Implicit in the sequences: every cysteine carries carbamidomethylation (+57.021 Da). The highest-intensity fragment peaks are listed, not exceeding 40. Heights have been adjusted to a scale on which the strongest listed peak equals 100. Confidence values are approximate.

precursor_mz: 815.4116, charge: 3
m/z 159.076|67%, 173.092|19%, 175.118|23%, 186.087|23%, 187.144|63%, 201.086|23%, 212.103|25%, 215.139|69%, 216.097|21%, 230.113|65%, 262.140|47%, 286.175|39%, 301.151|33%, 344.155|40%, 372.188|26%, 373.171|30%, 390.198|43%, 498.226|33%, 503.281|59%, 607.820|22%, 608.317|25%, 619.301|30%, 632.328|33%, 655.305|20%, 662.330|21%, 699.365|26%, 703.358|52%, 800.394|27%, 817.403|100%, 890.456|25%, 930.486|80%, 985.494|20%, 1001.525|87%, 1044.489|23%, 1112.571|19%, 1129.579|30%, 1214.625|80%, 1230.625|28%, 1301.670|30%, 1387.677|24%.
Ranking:
* TGANTAGVDKEVATQALNAELQDK	0.99
Molecular formula: C101H170N30O40
Mass error: -2.5 ppm
Backbone bonds with an ion: 15 of 23
Measured neutral mass: 2443.213 Da
Ion assignments:
mz,ion
159.076,b2+
173.092,internal-TA
186.087,internal-AN
201.086,internal-AE
212.103,b3-H2O+
216.097,internal-NT
230.113,b3+
262.140,y2+
301.151,internal-ATQ
344.155,b4+
372.188,y3-H2O+
373.171,y3-NH3+
390.198,y3+
498.226,b6-H2O+
503.281,y4+
632.328,y5+
655.305,b8-NH3+
703.358,y6+
817.403,y7+
930.486,y8+
1001.525,y9+
1044.489,b11+
1112.571,y10-NH3+
1129.579,y10+
1230.625,y11+
1301.670,y12+

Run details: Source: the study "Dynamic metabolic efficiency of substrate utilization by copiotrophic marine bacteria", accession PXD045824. The study covers Alteromonas macleodii and Ruegeria pomeroyi DSS-3. Digestion: trypsin. Acquisition instrument: Orbitrap Fusion.